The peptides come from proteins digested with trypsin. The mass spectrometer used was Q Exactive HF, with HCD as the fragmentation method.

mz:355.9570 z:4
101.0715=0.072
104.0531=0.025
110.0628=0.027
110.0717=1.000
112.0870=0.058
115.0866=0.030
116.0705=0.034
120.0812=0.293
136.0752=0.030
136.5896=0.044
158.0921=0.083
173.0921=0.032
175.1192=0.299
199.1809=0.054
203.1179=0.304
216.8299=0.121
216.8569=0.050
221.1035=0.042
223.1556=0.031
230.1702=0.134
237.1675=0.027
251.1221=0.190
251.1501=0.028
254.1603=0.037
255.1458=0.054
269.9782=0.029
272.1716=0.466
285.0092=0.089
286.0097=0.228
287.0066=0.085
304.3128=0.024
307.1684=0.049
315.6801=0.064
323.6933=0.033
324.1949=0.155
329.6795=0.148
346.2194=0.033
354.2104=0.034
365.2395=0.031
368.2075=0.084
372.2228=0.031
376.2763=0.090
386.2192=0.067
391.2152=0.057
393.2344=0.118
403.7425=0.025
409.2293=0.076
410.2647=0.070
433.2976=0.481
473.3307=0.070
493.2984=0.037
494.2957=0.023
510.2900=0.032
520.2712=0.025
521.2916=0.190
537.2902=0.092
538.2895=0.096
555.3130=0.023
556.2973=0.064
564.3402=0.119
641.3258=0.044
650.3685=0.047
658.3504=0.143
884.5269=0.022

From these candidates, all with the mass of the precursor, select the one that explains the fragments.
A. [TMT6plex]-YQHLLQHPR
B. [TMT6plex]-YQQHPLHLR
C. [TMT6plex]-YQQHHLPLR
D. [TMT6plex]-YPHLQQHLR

The answer is A.

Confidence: 99%
Labelled peaks: 101.07 [immonium Q], 110.07 [immonium H], 112.09 [immonium R-NH3], 136.08 [immonium Y], 136.59 [y2^2+], 158.09 [y1-NH3], 175.12 [y1], 223.16 [int HL-CO], 230.17 [tag ion], 251.15 [int HL], 254.16 [y2-H2O], 255.15 [y2-NH3], 272.17 [y2], 329.68 [b3^2+], 365.24 [a1], 386.22 [b4^2+], 393.23 [b1], 409.23 [y3], 493.30 [a2], 521.29 [b2], 537.29 [y4], 641.33 [b3-NH3], 650.37 [y5], 658.35 [b3], 884.53 [b5]